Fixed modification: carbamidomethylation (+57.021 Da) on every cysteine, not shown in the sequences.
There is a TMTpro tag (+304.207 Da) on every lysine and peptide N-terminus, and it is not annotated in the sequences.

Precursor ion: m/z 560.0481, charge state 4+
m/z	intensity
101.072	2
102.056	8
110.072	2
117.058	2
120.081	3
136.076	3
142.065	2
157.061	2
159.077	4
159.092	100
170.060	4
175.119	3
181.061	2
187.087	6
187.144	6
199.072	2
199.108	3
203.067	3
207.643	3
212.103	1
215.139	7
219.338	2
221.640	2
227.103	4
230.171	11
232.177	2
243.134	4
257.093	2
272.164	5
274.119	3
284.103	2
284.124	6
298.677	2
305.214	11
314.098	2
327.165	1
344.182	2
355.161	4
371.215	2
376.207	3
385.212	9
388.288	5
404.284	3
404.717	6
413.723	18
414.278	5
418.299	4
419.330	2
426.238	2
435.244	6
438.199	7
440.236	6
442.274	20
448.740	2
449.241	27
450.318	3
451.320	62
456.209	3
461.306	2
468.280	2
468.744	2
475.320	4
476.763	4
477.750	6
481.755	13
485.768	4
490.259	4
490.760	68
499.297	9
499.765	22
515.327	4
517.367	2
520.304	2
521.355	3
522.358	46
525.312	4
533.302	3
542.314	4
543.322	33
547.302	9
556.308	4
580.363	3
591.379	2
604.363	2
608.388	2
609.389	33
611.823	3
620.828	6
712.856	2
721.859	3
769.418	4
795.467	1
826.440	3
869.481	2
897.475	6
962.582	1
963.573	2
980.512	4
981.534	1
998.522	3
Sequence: HTPEGATLESDWSAK
Reliability: firm, 99%
Elemental formula: C86[13C]14H155N21[15N]4O32; Precursor mass error: +0.5 ppm; Explained intensity: 79%; Cleavages seen: 12 of 14; Neutral mass: 2236.163 Da; Order taken from the database: P3-E4, S10-D11
Annotated peaks: immonium E (102.06); immonium H (110.07); int. SA (159.08); immonium W (159.09); int. TL-CO (187.14); int. TP (199.11); int. SD (203.07); int. TL (215.14); b1++ (221.64); int. PE (227.10); int. LE (243.13); b2++ (272.16); int. WS (274.12); int. PEG (284.12); tag ion (305.21); int. TLE (344.18); int. PEGA (355.16); b4-H2O++ (376.21); b4++ (385.21); b5-H2O++ (404.72); b5++ (413.72); a1 (414.28); b6-H2O++ (440.24); b1 (442.27); b6++ (449.24); y1 (451.32); int. PEGAT (456.21); y6-H2O++ (490.26); b7-H2O++ (490.76); b7++ (499.77); a2 (515.33); y2 (522.36); b2-H2O (525.31); b2 (543.32); b8-H2O++ (547.30); b8++ (556.31); y3-H2O (591.38); y3 (609.39); b9-H2O++ (611.82); b9++ (620.83); b11-H2O++ (712.86); b11++ (721.86); b4 (769.42); y4 (795.47); b5 (826.44); a6 (869.48); b6 (897.48); b7-H2O (980.51); b7 (998.52)

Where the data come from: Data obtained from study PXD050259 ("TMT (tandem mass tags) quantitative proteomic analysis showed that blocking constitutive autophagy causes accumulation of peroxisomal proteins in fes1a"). The sample comes from Arabidopsis thaliana. Sample details: material: seedlings; medium: MS solid medium. Cleaved with trypsin. Spectra were acquired by HCD fragmentation; the instrument was Q Exactive HF.